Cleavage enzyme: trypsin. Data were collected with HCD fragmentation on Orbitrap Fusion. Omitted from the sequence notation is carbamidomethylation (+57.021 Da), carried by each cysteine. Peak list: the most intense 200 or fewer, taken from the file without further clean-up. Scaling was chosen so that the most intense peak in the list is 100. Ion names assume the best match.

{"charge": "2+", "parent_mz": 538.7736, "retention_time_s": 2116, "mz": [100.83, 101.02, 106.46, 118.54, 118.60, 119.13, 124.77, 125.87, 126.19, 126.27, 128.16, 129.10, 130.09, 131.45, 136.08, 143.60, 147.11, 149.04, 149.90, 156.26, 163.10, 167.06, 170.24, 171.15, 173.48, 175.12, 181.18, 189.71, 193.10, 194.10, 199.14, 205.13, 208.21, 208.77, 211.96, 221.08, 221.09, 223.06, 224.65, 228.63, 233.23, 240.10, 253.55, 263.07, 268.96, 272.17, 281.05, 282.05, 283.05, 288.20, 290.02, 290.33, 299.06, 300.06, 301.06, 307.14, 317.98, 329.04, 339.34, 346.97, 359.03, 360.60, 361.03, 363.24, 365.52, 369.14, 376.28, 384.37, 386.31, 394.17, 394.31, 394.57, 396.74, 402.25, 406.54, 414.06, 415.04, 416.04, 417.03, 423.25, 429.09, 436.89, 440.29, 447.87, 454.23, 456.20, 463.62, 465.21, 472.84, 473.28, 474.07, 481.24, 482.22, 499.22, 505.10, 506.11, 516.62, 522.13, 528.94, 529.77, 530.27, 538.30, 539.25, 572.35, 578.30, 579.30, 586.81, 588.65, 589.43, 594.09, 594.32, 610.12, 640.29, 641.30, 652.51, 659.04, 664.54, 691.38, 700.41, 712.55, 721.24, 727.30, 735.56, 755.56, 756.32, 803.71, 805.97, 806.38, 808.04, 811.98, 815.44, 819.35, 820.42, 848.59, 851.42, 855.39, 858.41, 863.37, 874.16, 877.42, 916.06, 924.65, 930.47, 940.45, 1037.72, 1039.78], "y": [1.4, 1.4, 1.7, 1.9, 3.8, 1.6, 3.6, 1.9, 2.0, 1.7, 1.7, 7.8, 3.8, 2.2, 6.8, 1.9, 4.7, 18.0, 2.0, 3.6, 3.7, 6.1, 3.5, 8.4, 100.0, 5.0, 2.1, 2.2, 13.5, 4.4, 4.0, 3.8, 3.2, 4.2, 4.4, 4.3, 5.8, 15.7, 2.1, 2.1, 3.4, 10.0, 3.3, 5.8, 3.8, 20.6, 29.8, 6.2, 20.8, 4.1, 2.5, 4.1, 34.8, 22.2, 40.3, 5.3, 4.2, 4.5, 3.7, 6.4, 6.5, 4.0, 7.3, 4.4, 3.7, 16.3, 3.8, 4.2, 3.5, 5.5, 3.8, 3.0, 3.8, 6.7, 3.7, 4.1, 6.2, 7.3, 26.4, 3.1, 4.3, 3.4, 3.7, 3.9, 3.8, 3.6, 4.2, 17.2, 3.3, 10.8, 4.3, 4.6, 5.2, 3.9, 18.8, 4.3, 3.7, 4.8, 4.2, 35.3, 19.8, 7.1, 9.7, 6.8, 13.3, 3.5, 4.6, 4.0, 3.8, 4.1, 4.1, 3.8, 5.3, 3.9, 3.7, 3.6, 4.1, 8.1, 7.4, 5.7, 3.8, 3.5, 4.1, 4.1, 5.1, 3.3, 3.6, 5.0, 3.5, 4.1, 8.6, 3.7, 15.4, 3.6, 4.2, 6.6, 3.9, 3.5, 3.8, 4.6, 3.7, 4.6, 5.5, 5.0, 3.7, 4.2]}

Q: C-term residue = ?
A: K, that is, lysine.

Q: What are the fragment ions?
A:
ion	m/z
y1	147.11
y2	307.14
y3	394.17
y4	465.21
y5	578.30
y6	691.38
y7	820.42
y1-H2O	129.10
y1-NH3	130.09
y8-H2O	930.47
b2-NH3	240.10
b3-NH3	369.14
b4-H2O	481.24
b4-NH3	482.22
b5-H2O	594.32
p-H2O++	529.77
p-H2O++ iso1	530.27
y5 iso1	579.30

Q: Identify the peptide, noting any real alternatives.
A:
* QQELIASCK: very strong
Likely interfering peptide: M[+15.9949]DDQVANIR (2+), giving y1 175.12, b2 263.07, y2 288.20, y3 402.25, y4 473.28, y5 572.35, y6 700.41, y7 815.44